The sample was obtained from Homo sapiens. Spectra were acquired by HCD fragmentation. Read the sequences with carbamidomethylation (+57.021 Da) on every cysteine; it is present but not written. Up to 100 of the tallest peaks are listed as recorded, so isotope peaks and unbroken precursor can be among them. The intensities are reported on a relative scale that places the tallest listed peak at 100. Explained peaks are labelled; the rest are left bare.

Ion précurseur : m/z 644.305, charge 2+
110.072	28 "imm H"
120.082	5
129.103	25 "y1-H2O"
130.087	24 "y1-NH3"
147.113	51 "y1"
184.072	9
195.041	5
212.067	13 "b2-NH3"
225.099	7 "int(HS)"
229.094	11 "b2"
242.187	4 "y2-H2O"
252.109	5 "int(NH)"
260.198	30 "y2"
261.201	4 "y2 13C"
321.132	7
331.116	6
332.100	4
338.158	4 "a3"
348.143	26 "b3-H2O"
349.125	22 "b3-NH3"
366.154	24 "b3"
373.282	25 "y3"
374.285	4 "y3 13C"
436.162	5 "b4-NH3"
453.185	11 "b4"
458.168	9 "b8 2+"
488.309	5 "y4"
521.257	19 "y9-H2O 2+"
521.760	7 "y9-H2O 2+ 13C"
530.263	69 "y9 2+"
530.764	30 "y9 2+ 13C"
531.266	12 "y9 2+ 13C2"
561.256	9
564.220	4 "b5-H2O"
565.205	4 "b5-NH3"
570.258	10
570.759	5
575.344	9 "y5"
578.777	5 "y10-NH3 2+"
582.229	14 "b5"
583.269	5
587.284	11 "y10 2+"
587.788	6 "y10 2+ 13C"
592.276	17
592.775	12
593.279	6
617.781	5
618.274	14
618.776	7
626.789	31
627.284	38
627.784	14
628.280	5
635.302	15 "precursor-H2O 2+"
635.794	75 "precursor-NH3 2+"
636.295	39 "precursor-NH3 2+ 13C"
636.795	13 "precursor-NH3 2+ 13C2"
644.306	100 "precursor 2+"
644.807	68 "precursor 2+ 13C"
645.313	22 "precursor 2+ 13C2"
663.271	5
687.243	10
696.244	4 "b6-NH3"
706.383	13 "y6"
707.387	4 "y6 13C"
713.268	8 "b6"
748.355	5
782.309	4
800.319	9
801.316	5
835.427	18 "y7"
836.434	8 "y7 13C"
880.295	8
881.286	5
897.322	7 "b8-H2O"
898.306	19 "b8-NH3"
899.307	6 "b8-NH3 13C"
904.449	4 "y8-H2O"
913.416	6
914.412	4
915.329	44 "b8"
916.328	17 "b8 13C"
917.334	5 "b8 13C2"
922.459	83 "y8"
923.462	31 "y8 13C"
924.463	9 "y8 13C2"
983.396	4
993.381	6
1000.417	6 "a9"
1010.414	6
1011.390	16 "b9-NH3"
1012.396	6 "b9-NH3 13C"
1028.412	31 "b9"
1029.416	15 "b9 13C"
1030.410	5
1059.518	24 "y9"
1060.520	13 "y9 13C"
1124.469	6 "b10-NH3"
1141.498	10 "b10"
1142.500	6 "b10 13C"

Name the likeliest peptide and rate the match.
- NNHSEMSDLLK - 99%

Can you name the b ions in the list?
b2, b3, b4, b5, b6, b8, b9 and b10.